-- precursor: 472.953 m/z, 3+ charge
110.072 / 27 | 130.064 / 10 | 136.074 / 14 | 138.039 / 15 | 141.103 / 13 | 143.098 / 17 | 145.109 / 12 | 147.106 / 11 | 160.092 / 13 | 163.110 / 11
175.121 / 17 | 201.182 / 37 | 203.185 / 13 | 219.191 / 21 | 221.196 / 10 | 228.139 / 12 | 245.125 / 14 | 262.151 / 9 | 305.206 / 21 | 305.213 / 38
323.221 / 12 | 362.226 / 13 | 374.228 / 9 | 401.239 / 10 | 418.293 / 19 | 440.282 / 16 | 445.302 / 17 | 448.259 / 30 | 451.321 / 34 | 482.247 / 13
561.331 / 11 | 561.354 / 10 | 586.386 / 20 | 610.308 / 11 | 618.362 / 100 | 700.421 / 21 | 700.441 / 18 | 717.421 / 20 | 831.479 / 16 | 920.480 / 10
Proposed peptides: {"[iTRAQ8plex]-PAINVGLSVSR": 0.80, "[iTRAQ8plex]-PAINVGISVSR": 0.15}
These differ only by I and L, which have the same mass.
Observed mass: 1415.837 Da
Fragment annotation (top candidate): y1 (175.121), y2-17 (245.125), y2 (262.151), tag ion (305.213), a2 (445.302), y4 (448.259), y5 (561.331), b3 (586.386), y6 (618.362), b4 (700.421), y7 (717.421), y8 (831.479)

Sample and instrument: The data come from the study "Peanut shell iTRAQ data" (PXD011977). The analysed material came from Arachis hypogaea. Sample conditions: run type: fraction series; material: shell; extract: high-pH reversed-phase peptide fraction; itraq channels: mixed treatment conditions. Digestion was done with trypsin. The peptides were measured on TripleTOF 5600.